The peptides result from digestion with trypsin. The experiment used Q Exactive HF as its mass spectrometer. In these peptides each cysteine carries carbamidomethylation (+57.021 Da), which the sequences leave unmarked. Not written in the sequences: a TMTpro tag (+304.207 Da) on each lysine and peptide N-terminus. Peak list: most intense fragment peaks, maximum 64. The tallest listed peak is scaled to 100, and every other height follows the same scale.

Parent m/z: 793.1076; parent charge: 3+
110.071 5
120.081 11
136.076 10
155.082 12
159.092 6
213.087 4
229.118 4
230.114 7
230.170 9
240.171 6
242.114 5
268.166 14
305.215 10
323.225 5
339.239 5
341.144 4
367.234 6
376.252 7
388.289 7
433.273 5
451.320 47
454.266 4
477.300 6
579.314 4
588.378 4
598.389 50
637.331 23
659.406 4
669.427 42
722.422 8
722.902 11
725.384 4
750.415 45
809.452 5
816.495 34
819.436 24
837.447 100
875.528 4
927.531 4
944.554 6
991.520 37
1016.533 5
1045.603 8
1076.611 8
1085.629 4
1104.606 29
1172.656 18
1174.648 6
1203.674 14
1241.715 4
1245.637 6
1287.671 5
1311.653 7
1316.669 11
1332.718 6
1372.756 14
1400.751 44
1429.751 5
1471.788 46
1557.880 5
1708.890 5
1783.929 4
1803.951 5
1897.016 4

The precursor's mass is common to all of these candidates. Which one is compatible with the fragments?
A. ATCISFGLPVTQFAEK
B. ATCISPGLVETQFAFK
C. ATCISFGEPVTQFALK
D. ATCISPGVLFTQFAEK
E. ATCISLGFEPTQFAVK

Option B.

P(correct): 99%
Peaks accounted for:
imm. F: 120.081
int(PG): 155.082
int(VE): 229.118
int(TQ): 230.114
int(SPG): 242.114
int(PGL): 268.166
tag ion: 305.215
int(PGLV): 367.234
b1: 376.252
y1: 451.320
b2: 477.300
y7-NH3++: 579.314
y2: 598.389
b3: 637.331
y3: 669.427
a4: 722.422
b4: 750.415
a5: 809.452
y4: 816.495
b5-H2O: 819.436
b5: 837.447
y5-NH3: 927.531
y5: 944.554
b7: 991.520
y6: 1045.603
a8: 1076.611
b8: 1104.606
y7: 1174.648
b9: 1203.674
b10: 1332.718
b13: 1708.890